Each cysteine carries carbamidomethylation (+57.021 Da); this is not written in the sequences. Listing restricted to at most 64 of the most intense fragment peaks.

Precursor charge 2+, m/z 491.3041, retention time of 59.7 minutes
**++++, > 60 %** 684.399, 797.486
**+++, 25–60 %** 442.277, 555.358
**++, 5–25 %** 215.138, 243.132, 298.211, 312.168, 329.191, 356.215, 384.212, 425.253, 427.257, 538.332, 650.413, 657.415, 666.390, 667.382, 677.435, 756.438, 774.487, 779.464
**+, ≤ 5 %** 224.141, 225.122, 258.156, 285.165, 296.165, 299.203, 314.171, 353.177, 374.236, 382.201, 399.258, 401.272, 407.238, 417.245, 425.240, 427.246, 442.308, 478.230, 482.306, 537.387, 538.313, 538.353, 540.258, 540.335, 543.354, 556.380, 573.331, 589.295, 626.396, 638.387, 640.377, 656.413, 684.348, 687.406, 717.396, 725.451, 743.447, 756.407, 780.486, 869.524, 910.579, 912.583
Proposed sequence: ALIEILAT[Dehydrated]R - high, 90%
Chemical formula: C45H80N12O12
Monoisotopic mass: 980.6019 Da
Error: -8.4 ppm
Share of listed intensity explained: 71%
Source protein: Annexin A6 (ANXA6, P08133)
Location: 457-465
Protein's organism: Homo sapiens
Residues whose order the peaks leave open: T8-R9
Fragment assignments:
* 684.399 = y6
* 797.486 = y7
* 442.277 = y4
* 555.358 = y5
* 329.191 = y3
* 298.211 = b3
* 243.132 = int. IE
* 667.382 = y6-NH3
* 666.390 = y6-H2O
* 215.138 = int. IE-CO
* 427.257 = b4
* 312.168 = y3-NH3
* 779.464 = y7-H2O
* 425.253 = y4-NH3
* 538.332 = y5-NH3
* 356.215 = int. LIE
* 540.335 = b5
* 225.122 = int. IE-H2O
* 258.156 = y2
* 399.258 = a4
* 482.306 = prec-H2O^2
* 910.579 = y8

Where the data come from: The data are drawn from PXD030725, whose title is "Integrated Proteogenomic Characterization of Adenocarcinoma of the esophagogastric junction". Sample from Homo sapiens. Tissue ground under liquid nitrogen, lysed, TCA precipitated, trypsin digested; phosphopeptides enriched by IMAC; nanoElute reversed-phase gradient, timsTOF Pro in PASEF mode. Conditions of this sample: material: esophagogastric junction tissue. Proteolysis was carried out with trypsin.